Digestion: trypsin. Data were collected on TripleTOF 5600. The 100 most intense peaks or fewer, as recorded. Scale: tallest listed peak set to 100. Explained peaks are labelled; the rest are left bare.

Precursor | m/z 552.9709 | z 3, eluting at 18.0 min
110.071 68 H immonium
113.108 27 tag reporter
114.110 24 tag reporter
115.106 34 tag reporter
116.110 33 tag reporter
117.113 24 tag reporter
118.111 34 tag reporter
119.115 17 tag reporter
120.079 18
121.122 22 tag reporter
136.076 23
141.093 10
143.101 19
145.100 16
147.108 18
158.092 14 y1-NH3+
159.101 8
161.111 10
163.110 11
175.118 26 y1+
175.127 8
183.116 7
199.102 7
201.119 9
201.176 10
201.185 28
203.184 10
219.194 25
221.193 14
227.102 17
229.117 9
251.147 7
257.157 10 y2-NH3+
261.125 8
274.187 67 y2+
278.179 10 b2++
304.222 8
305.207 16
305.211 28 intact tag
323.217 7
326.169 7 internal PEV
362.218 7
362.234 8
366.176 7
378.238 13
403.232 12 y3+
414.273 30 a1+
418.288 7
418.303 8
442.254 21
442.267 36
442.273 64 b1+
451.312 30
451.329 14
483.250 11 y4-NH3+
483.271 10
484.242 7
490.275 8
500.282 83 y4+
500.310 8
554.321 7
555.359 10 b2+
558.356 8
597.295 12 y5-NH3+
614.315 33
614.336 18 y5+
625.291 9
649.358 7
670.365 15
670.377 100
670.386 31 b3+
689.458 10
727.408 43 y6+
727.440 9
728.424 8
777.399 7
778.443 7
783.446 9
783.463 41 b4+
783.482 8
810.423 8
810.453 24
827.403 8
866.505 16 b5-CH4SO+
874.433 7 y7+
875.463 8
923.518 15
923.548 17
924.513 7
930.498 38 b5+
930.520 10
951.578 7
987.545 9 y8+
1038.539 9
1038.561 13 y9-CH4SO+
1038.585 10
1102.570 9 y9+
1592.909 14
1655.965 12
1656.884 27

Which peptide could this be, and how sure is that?
[+304.2054]-HLDLM[+15.9949]LNPEVR
Probability: 0.99

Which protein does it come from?
Lysine--tRNA ligase (Ahy_A01g001534, A0A445ENV4), residues 287 to 297 (not unique: other genes encoding it, 1).